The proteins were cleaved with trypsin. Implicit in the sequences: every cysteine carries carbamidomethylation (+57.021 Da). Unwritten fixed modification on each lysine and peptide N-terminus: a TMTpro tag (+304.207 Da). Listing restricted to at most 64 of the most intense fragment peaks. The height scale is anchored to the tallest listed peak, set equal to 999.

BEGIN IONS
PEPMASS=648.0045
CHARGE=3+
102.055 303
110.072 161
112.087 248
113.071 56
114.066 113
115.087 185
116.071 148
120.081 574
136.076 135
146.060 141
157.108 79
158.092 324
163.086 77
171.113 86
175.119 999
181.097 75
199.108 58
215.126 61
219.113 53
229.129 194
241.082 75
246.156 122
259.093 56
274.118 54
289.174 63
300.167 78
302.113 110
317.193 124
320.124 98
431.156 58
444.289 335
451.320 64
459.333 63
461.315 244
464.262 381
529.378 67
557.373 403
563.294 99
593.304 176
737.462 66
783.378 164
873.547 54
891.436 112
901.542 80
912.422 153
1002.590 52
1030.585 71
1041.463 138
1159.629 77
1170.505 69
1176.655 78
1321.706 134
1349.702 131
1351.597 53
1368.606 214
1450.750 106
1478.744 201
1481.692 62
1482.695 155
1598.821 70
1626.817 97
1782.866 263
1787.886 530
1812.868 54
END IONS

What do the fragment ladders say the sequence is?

The precursor has m/z 648.0045 and charge 3+, which gives a neutral mass of 1940.992 Da.

y-ion series, C-terminus onward, starting at 19.018 (water plus a proton):
y1 175.119: +156.101 = R
y2 246.156: +71.037 = A
y3 317.193: +71.037 = A
y4 464.262: +147.069 = F
y5 593.304: +129.042 = E
y6 783.378: +190.074 = W(+3.99)
y7 912.422: +129.044 = E
y8 1041.463: +129.041 = E
y9 1170.505: +129.042 = E
y11 1368.606: +198.101 = a gap that may be P + T (this step gives no order)
y12 1481.692: +113.086 = L/I
Whole peptide (MH+) minus the last y ion: 460.31 = R with the terminal +304.21

Starting from a proton (1.007), the b series reads from the N-terminus:
b1 461.315: +460.308 = R with the terminal +304.21
b(n) 901.542: +440.227 = unidentified residues
b(n) 1030.585: +129.043 = E
b(n) 1159.629: +129.044 = E
b(n) 1349.702: +190.073 = W(+3.99)
b(n) 1478.744: +129.042 = E

From these steps alone: RL[198.101]EEEW(+3.99)EFAAR. Any L could be I.

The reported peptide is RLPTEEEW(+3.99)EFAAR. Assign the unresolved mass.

- PT: calculated 198.100, observed 198.101
Peptide mass: 1940.992 Da (calculated).

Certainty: 0.90
Ion assignments:
m/z 175.119: y1
m/z 246.156: y2
m/z 317.193: y3
m/z 464.262: y4
m/z 593.304: y5
m/z 783.378: y6
m/z 912.422: y7
m/z 1041.463: y8
m/z 1170.505: y9
m/z 1368.606: y11
m/z 1481.692: y12
m/z 461.315: b1
m/z 901.542: b5
m/z 1030.585: b6
m/z 1159.629: b7
m/z 1349.702: b8
m/z 1478.744: b9
m/z 157.108: y1-H2O
m/z 158.092: y1-NH3
m/z 229.129: y2-NH3
m/z 300.167: y3-NH3
m/z 557.373: b2-NH3
m/z 873.547: a5
m/z 1002.590: a6
m/z 1321.706: a8
m/z 1450.750: a9
m/z 171.113: internal-PT-CO
m/z 181.097: internal-PT-H2O
m/z 199.108: internal-PT
m/z 219.113: internal-FA
m/z 241.082: internal-EE-H2O
m/z 259.093: internal-EE
m/z 302.113: internal-EW(+3.99)-H2O
m/z 320.124: internal-EW(+3.99)
m/z 102.055: imm E
m/z 112.087: imm R-NH3
m/z 120.081: imm F